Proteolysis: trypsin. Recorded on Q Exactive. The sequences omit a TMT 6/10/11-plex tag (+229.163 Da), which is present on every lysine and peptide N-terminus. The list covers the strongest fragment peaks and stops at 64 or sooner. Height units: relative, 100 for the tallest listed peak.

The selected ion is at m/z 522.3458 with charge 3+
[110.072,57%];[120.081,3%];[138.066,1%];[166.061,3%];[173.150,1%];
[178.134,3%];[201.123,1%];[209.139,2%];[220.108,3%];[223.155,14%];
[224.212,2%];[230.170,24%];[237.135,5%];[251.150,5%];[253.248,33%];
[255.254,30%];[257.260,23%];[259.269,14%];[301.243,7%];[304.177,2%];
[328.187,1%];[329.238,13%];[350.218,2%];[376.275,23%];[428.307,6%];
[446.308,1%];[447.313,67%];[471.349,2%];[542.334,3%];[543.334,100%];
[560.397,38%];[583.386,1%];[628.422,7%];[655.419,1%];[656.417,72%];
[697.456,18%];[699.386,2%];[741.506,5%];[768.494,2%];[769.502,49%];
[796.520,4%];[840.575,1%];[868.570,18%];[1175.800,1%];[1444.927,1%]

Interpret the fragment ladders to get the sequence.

For precursor m/z 522.3458 and charge 3+: neutral mass 1564.016 Da.

y series, read from the C-terminus, beginning at water plus a proton (19.018):
y1 376.275: +357.257 = K(+229.16)
y2 447.313: +71.038 = A
y3 560.397: +113.084 = L/I
y4 697.456: +137.059 = H
y5 796.520: +99.064 = V
What is left from the last y ion to MH+: 768.50 = a gap, not read here

Take a proton (1.007) as the start and read the b series from the N-terminus:
b1 329.238: +328.231 = V with the terminal +229.16
b2 428.307: +99.069 = V
b3 543.334: +115.027 = D
b4 656.417: +113.083 = L/I
b5 769.502: +113.085 = L/I
b6 868.570: +99.068 = V

VVDLIVHIAK is the matched peptide, and its calculated mass is 1564.012 Da. Note that the steps do not separate L from I.

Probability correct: 99%
Peak identities: 110.07 (imm(H)), 209.14 (internal VH-CO), 223.16 (internal HI-CO), 230.17 (whole tag), 237.14 (internal VH), 251.15 (internal HI), 301.24 (a1), 328.19 (internal VDL), 329.24 (b1), 350.22 (internal IVH), 376.28 (y1), 428.31 (b2), 447.31 (y2), 543.33 (b3), 560.40 (y3), 628.42 (a4), 656.42 (b4), 697.46 (y4), 741.51 (a5), 769.50 (b5), 796.52 (y5), 840.58 (a6), 868.57 (b6)